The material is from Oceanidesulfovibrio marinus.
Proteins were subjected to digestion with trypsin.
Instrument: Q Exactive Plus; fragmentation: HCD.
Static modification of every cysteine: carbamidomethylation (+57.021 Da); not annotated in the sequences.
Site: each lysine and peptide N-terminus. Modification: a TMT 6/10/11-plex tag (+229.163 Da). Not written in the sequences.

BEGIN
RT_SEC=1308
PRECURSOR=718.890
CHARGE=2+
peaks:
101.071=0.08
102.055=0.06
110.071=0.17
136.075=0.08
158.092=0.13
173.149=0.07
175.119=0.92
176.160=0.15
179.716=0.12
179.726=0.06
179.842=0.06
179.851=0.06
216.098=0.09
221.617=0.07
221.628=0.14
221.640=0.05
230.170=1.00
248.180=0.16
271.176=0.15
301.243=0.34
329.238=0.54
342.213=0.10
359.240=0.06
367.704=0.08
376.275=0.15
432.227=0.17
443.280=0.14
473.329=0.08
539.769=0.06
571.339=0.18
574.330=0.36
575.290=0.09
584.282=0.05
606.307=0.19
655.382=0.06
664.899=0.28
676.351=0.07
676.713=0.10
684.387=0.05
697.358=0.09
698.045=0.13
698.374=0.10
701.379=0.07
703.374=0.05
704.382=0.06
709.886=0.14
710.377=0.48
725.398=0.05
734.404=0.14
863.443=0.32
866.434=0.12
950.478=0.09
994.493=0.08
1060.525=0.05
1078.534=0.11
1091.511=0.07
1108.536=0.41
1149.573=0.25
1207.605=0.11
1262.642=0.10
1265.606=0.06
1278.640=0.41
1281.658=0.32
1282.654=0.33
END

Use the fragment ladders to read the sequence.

Since the precursor at m/z 718.890 has charge 2+, its neutral mass is 1435.765 Da.

y ions: C-terminus first, starting mass water plus a proton (19.018):
y1 175.119: +156.101 = R
y3 359.240: +184.121 = possibly A + L/I (order not shown)
y5 574.330: +215.090 = possibly N + T, or Q + S (order not shown)
y6 703.374: +129.044 = E
y7 866.434: +163.060 = Y
y8 994.493: +128.059 = Q
y9 1108.536: +114.043 = N
Subtracting the last y ion from MH+: 328.24 = V with the terminal +229.16

b-ion ladder, read starting at the N-terminus, from a single proton (1.007):
b1 329.238: +328.231 = V with the terminal +229.16
b2 443.280: +114.042 = N
b3 571.339: +128.059 = Q
b4 734.404: +163.065 = Y
b5 863.443: +129.039 = E
b6 950.478: +87.035 = S
b7 1078.534: +128.056 = Q
b8 1149.573: +71.039 = A
Between the last b ion and the whole peptide (MH+ - H2O): 269.19 = possibly L/I + R (order not shown)

Given the precursor mass, the b ion at 1149.573 and the y ion at 175.119 break bonds that are 113.09 apart: L/I

The peptide matched here is VNQYESQALR; its mass is calculated as 1435.762 Da. The masses do not tell L from I, so that choice is not read from the ladders.

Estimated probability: 0.99
Ion assignments:
* 101.07 = immonium Q
* 102.06 = immonium E
* 136.08 = immonium Y
* 158.09 = y1-NH3
* 175.12 = y1
* 216.10 = internal SQ
* 230.17 = intact tag
* 271.18 = y2-NH3
* 301.24 = a1
* 329.24 = b1
* 342.21 = y3-NH3
* 359.24 = y3
* 443.28 = b2
* 571.34 = b3
* 574.33 = y5
* 703.37 = y6
* 709.89 = precursor-H2O++
* 710.38 = precursor-NH3++
* 734.40 = b4
* 863.44 = b5
* 866.43 = y7
* 950.48 = b6
* 994.49 = y8
* 1060.53 = b7-H2O
* 1078.53 = b7
* 1091.51 = y9-NH3
* 1108.54 = y9
* 1149.57 = b8